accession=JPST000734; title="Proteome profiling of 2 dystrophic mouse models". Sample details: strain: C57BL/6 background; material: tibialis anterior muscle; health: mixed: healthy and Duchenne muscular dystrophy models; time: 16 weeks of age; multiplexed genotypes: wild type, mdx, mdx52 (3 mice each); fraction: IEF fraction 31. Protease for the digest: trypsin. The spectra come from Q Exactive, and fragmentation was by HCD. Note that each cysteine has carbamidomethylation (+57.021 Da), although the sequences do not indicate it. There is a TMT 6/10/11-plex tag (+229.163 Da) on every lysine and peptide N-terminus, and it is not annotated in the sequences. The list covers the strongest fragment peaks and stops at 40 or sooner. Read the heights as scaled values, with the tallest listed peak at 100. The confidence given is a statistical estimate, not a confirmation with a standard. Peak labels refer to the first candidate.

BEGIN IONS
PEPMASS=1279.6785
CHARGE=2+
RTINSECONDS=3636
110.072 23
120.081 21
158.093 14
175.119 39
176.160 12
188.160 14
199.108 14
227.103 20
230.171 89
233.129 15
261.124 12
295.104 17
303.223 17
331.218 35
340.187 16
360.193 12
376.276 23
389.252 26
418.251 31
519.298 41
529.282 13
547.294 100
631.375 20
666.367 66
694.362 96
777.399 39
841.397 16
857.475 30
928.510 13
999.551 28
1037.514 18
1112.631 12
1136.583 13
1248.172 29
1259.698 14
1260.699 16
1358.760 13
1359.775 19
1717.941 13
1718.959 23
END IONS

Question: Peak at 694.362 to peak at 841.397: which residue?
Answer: A gap of 147.035 fits methionine (M) with oxidation, residue mass 147.035.

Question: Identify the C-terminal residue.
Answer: Arginine (R).

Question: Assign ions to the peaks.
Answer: 175.119 y1 +R | 389.252 y3 +TL | 631.375 y5 +LE | 857.475 y7 +PE | 928.510 y8 +A | 999.551 y9 +A | 1112.631 y10 +I | 1259.698 y11 +F | 1358.760 y12 +V | 1717.941 y15 +PYV | 331.218 b1 +T | 418.251 b2 +S | 547.294 b3 +E | 694.362 b4 +F | 841.397 b5 +M(+15.99) | 158.093 y1-NH3 | 529.282 b3-H2O | 777.399 b5-CH4SO | 1037.514 b7-CH4SO | 1136.583 b8-CH4SO | 303.223 a1 | 519.298 a3 | 666.367 a4 | 199.108 internal PE-CO | 227.103 internal PE | 233.129 internal PY-CO | 261.124 internal PY | 340.187 internal PEL | 360.193 internal PYV | 120.081 immonium F | 230.171 tag ion | 1260.699 y11 M+1 | 1718.959 y15 M+1

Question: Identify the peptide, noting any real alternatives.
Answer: TSEFM(+15.99)PYVVFIAAPELETLR, firm

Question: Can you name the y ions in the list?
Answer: y1, y3, y5, y7, y8, y9, y10, y11, y12 and y15.

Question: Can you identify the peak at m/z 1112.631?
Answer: Assignment for m/z 1112.631: y10, i.e. the last 10 residues (IAAPELETLR), charge 1+.

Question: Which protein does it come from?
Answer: Protein PALS2 (Pals2, Q9JLB0), residues 459 to 478.